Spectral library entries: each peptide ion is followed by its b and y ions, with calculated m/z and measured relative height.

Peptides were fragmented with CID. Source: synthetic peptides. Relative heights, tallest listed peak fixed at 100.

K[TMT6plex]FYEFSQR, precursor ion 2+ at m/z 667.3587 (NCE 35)
[269.143]=3 y4^2+
[303.178]=3 y2
[390.210]=4 y3
[399.223]=2 b4^2+
[472.758]=2 b5^2+
[488.730]=3 y7^2+
[505.334]=23 b2
[516.274]=4 b6^2+
[537.278]=85 y4
[580.303]=3 b7^2+
[797.440]=100 b4
[829.384]=13 y6
[944.508]=34 b5
[976.452]=5 y7
[1031.540]=16 b6
[1159.599]=23 b7

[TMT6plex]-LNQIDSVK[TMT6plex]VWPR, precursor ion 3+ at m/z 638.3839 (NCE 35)
[229.629]=8 y3^2+
[272.172]=4 y2
[343.254]=4 b1
[457.297]=7 b2
[458.251]=5 y3
[507.327]=3 y6^2+
[550.843]=100 y7^2+
[557.319]=6 y4
[585.356]=9 b3
[608.356]=5 y8^2+
[664.898]=6 y9^2+
[678.916]=19 b8^2+
[698.440]=5 b4
[728.450]=27 b9^2+
[785.949]=15 y11^2+
[813.467]=52 b5
[821.490]=17 b10^2+
[870.016]=11 b11^2+
[900.499]=3 b6
[914.577]=2 y5
[999.567]=2 b7
[1100.678]=3 y7
[1215.705]=2 y8

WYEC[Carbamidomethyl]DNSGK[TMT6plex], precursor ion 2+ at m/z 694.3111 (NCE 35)
[317.690]=1 y4^2+
[350.150]=22 b2
[375.203]=4 y5^2+
[376.276]=35 y1
[433.297]=100 y2
[455.219]=7 y6^2+
[479.193]=28 b3
[519.740]=22 y7^2+
[520.329]=82 y3
[601.271]=21 y8^2+
[634.372]=61 y4
[639.223]=23 b4
[749.399]=57 y5
[754.250]=26 b5
[868.293]=13 b6
[909.430]=92 y6
[955.325]=14 b7
[1012.346]=4 b8
[1038.472]=99 y7
[1201.536]=6 y8

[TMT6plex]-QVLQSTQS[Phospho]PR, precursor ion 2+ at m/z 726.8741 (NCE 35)
[272.172]=100 y2
[358.229]=24 b1
[378.158]=1 y6^2+
[439.170]=8 y3
[442.187]=2 y7^2+
[457.297]=20 b2
[498.729]=3 y8^2+
[548.263]=14 y9^2+
[567.229]=6 y4
[570.381]=27 b3
[698.440]=38 b4
[755.308]=10 y6
[785.472]=12 b5
[883.367]=3 y7
[886.520]=13 b6
[996.451]=20 y8
[1014.578]=14 b7
[1095.519]=13 y9
[1181.577]=7 b8
[1278.629]=5 b9

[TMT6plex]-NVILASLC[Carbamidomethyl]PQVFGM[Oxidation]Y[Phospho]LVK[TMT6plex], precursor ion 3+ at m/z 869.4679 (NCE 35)
[344.213]=2 b1
[376.276]=58 y1
[416.233]=2 y4^2+
[443.282]=6 b2
[475.344]=19 y2
[489.750]=9 y5^2+
[518.261]=6 y6^2+
[556.366]=12 b3
[588.428]=14 y3
[591.795]=39 y7^2+
[641.329]=59 y8^2+
[669.450]=13 b4
[705.359]=7 y9^2+
[740.487]=34 b5
[753.885]=87 y10^2+
[827.519]=49 b6
[831.458]=45 y4
[833.900]=83 y11^2+
[890.442]=9 y12^2+
[933.958]=11 y13^2+
[940.603]=26 b7
[969.477]=9 y14^2+
[978.493]=11 y5
[1026.019]=9 y15^2+
[1035.515]=55 y6
[1082.561]=7 y16^2+
[1100.634]=100 b8
[1132.095]=9 y17^2+
[1182.583]=34 y7
[1197.686]=7 b9
[1281.652]=4 y8
[1325.745]=6 b10
[1409.710]=1 y9
[1424.813]=17 b11
[1506.763]=6 y10
[1571.882]=12 b12
[1628.903]=1 b13

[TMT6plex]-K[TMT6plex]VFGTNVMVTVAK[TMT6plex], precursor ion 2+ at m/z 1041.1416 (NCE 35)
[376.276]=29 y1
[447.313]=27 y2
[546.381]=11 y3
[553.342]=12 b6^2+
[587.428]=38 b1
[596.352]=1 y9^2+
[602.876]=25 b7^2+
[647.429]=27 y4
[668.397]=24 b8^2+
[686.497]=18 b2
[698.397]=4 y11^2+
[717.931]=17 b9^2+
[746.497]=18 y5
[747.931]=6 y12^2+
[768.455]=16 b10^2+
[817.989]=6 b11^2+
[833.565]=19 b3
[853.507]=8 b12^2+
[877.538]=19 y6
[890.586]=6 b4
[976.606]=100 y7
[991.634]=16 b5
[1090.649]=7 y8
[1105.677]=16 b6
[1191.697]=7 y9
[1204.745]=19 b7
[1248.718]=22 y10
[1335.786]=21 b8
[1395.787]=25 y11
[1434.854]=24 b9
[1494.855]=20 y12
[1535.902]=14 b10
[1634.970]=13 b11
[1706.008]=21 b12